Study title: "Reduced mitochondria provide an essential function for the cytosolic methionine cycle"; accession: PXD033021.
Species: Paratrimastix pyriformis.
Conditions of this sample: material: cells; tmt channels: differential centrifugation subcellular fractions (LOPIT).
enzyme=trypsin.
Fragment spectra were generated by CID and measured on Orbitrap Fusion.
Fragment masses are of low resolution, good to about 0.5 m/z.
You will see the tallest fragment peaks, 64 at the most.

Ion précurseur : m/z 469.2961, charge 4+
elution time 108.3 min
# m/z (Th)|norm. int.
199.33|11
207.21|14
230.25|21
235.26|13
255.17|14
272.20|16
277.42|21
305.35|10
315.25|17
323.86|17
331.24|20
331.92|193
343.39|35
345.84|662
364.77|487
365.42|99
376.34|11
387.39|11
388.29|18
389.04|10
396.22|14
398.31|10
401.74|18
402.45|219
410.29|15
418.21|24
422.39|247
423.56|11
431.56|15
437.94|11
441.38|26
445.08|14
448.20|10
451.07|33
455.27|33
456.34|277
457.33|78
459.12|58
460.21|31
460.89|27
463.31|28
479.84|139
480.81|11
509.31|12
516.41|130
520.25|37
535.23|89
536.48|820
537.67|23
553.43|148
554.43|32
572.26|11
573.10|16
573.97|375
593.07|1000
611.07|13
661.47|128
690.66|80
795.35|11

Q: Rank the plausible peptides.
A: (+229.16)-LLPHLLDDVK(+229.16)PR
P(correct): 0.99

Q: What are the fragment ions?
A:
y8^2: 593.07
y7^2: 536.48
b4^2: 345.84
y4^2: 364.77
b8^2: 573.97
b2: 456.34
y5^2: 422.39
b5^2: 402.45
b3: 553.43
y6^2: 479.84
b7^2: 516.41
y9^2: 661.47
b10^3: 535.23
b4: 690.66
b2+i: 457.33
b6^2: 459.12
b1: 343.39
b3+i: 554.43